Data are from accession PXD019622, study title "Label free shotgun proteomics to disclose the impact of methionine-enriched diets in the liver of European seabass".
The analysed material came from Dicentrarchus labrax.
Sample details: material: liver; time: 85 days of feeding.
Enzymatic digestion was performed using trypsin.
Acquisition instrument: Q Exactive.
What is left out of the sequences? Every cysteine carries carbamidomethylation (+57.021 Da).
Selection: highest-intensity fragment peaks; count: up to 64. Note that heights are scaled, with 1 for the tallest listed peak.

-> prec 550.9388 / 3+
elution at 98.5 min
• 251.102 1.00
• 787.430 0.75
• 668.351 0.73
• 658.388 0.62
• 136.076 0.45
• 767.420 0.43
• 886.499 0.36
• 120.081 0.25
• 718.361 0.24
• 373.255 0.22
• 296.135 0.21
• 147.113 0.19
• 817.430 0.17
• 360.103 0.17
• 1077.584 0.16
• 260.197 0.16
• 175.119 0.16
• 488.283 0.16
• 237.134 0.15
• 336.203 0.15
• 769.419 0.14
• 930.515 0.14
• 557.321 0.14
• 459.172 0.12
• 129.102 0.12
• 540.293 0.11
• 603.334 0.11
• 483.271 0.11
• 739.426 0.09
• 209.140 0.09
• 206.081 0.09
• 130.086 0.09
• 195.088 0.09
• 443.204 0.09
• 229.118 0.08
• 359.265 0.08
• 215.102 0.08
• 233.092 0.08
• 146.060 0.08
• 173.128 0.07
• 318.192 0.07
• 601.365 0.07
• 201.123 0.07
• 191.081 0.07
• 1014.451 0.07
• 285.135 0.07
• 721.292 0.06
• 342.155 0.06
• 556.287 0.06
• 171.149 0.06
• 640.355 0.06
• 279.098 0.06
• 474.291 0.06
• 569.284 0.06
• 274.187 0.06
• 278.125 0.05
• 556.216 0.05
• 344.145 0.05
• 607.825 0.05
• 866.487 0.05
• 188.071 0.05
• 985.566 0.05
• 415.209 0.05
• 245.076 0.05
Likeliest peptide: DYTGHFLVDEDVLK
Estimated confidence: confident
Runners-up: none
Modifications: none | Formula: C75H111N17O25 | Precursor error: +0.5 ppm | Intensity explained: 42% | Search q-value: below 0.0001 | Stretches of unproven order: D1-Y2, T3-G4
Annotation: 251.102 (a2), 136.076 (immonium Y), 120.081 (immonium F), 718.361 (y6), 296.135 (internal TGH), 147.113 (y1), 817.430 (y7), 360.103 (internal DED), 1077.584 (y9), 260.197 (y2), 930.515 (y8), 459.172 (internal VDED), 129.102 (y1-18), 603.334 (y5), 130.086 (y1-17), 443.204 (internal TGHF), 359.265 (y3), 721.292 (b6), 342.155 (internal GHF), 279.098 (b2), 474.291 (y4), 278.125 (internal TGH-18), 556.216 (b5-18), 344.145 (internal VDE), 607.825 (y10^2+)
Apparently also in the isolation window: HVVFGQVVEGLDVVR, charge 3, m/z 551.64; its peaks: 175.119 (y1), 237.134 (b2), 274.187 (y2), 336.203 (b3), 373.255 (y3), 483.271 (b4), 488.283 (y4), 540.293 (b5), 601.365 (y5), 658.388 (y6), 668.351 (b6), 767.420 (b7), 787.430 (y7), 866.487 (b8), 886.499 (y8), 985.566 (y9)